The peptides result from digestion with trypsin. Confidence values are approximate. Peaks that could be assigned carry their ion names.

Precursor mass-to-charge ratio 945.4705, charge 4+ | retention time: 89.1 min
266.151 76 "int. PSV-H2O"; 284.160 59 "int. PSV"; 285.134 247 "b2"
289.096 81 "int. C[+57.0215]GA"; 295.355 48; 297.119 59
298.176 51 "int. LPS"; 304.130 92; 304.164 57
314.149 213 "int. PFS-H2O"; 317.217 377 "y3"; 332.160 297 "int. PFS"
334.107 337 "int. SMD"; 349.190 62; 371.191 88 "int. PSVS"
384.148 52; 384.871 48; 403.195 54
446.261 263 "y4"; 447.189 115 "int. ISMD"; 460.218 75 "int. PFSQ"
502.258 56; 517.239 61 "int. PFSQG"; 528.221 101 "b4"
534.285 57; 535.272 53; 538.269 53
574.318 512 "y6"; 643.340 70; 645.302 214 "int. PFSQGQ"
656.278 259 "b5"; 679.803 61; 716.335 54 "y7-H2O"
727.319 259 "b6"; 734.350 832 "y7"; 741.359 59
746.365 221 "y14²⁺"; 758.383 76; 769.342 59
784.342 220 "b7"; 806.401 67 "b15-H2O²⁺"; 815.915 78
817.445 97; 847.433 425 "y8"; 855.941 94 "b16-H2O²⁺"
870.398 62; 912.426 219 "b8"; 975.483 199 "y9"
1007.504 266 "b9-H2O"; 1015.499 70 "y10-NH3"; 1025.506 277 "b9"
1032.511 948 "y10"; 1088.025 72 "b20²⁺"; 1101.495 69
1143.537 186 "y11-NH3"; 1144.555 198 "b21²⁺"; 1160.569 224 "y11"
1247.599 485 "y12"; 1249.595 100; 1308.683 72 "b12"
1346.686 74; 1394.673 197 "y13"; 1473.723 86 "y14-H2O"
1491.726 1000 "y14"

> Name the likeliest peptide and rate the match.
  HFNEQAGKLPSVSFSVISMDLPFSQGQIC[+57.0215]GAEGIK | 0.99

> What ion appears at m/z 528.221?
The ion at m/z 528.221 is b4, corresponding to the first 4 residues (HFNE), charge 1+.

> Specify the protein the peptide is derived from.
Thiol peroxidase (tpx, Q9ZKE7, Helicobacter pylori), residues 66 to 100.